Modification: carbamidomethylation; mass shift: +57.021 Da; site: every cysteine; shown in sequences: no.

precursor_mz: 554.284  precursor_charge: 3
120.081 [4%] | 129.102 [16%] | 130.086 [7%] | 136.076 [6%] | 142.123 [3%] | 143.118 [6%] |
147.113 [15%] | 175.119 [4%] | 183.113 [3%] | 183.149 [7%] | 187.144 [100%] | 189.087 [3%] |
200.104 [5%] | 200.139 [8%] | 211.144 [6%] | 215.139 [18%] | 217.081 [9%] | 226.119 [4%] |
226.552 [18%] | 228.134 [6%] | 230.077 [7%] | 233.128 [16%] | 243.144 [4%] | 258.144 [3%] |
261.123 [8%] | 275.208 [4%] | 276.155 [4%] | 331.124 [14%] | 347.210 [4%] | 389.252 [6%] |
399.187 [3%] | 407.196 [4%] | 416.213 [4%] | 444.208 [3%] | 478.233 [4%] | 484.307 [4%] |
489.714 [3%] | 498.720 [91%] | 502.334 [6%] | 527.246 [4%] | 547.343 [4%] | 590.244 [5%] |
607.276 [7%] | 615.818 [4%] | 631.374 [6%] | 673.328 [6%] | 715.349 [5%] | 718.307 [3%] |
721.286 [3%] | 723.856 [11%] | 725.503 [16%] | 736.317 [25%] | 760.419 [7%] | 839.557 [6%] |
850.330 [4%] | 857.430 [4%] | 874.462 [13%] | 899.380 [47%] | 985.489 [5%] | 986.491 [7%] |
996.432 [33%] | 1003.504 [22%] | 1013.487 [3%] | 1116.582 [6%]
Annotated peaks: 129.102 = y1-H2O+; 130.086 = y1-NH3+; 147.113 = y1+; 187.144 = a2+; 215.139 = b2+; 275.208 = y2+; 331.124 = TDN internal; 389.252 = y3+; 444.208 = LTDN internal; 502.334 = y4+; 527.246 = b5-H2O+; 615.818 = y10++; 631.374 = y5+; 673.328 = y11++; 715.349 = y12-NH3++; 723.856 = y12++; 760.419 = y6+; 857.430 = y7-NH3+; 874.462 = y7+; 985.489 = y8-H2O+; 1003.504 = y8+; 1116.582 = y9+
Top hit: TLTDNIENEELNKK
Match probability: 0.99
Lower-ranked matches: -
Modified residues: none; Molecular formula: C69H117N19O28; Calculated mass: 1659.8315 Da; Matched intensity: 41%; Backbone bonds with an ion: 12 of 13; Protein match: Lipid A core-O-antigen ligase-like enyme (Ferpe_0250, H9UA53); Protein positions: 741-754; Residues whose order the peaks leave open: T1-L2
Probable second peptide in the scan: IPYEEAMEK, charge 2, m/z 555.26; its peaks: 211.144 = b2+; 276.155 = y2+; 407.196 = y3+; 478.233 = y4+; 607.276 = y5+; 736.317 = y6+; 899.380 = y7+; 996.432 = y8+

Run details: The origin of the sample is Fervidobacterium pennivorans DSM 9078. Recorded for this sample: strain: DSM 9078; genome: CP003260. Proteins were subjected to digestion with trypsin. Instrument used: Orbitrap Exploris 480.